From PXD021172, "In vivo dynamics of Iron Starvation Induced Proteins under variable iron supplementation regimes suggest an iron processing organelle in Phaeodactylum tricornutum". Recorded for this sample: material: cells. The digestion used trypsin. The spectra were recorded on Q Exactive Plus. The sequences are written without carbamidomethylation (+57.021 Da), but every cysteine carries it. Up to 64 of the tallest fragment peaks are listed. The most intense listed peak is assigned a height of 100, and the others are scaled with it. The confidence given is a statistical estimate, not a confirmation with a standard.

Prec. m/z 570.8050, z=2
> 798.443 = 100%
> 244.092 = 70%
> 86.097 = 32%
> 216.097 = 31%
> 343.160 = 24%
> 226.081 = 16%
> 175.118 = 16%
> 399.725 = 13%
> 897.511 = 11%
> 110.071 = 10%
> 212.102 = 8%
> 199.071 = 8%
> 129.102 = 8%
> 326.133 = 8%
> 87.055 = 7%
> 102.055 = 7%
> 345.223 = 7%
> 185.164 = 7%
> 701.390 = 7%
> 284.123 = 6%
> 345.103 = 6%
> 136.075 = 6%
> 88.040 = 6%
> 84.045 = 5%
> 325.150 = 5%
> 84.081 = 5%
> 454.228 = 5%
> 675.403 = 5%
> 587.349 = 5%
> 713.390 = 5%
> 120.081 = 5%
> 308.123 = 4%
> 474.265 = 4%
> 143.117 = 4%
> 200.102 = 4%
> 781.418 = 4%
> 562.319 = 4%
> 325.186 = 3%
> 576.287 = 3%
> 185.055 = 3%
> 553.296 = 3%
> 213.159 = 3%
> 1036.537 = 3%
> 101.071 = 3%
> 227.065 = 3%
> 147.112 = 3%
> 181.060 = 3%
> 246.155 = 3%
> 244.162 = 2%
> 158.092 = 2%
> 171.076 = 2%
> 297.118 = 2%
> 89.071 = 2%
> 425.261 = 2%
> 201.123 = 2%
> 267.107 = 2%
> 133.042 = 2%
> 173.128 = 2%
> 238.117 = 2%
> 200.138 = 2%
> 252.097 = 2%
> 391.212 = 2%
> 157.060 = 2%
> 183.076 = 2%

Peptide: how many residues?
The peptide has 10 residues.

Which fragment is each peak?
84.045,immonium E-H2O
86.097,immonium L/I
87.055,a1
102.055,immonium E
158.092,y1-NH3
175.118,y1
212.102,int(PN)
216.097,a2
226.081,b2-H2O
227.065,b2-NH3
244.092,b2
246.155,y2
325.150,b3-H2O
325.186,int(PNL)
326.133,b3-NH3
343.160,b3
345.223,y3
391.212,y7-NH3^2
399.725,y7^2
454.228,int(PNLE)
474.265,y4
553.296,int(PNLEV)
587.349,y5
701.390,y6
781.418,y7-NH3
798.443,y7
897.511,y8

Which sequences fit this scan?
NEVPNLEVAR, very strong

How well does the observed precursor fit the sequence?
Calculated m/z: 570.8040; error: +1.7 ppm.